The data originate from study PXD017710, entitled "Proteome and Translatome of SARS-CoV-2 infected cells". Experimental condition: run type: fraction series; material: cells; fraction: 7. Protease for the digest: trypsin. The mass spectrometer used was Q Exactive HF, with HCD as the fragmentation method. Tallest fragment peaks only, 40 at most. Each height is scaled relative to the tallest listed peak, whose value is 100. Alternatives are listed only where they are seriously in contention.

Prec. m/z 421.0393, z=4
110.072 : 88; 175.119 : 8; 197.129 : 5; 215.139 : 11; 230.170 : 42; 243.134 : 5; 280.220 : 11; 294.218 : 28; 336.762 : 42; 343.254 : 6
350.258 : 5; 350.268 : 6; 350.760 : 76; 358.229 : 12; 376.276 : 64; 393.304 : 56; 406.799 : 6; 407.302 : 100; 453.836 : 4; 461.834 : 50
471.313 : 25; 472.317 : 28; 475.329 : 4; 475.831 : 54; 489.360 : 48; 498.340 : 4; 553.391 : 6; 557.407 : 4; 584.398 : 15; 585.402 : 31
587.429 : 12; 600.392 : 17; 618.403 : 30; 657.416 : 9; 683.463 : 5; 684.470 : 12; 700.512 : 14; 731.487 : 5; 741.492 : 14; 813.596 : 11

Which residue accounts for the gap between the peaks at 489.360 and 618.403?
That is a gap of 129.043, so it matches glutamate (E) (residue mass 129.043).

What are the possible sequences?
{"(tmt)-K(tmt)LIHLEIK(tmt)": "90%"}

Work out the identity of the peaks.
376.276 y1; 489.360 y2; 618.403 y3; 731.487 y4; 587.429 b1; 294.218 b1 2+; 700.512 b2; 350.760 b2 2+; 813.596 b3; 407.302 b3 2+; 475.831 b4 2+; 600.392 y3-H2O; 215.139 int(LE-CO); 243.134 int(LE); 110.072 immonium H; 230.170 tag ion

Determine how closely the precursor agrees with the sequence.
The calculated value is m/z 421.0390, and the resulting error is +0.6 ppm.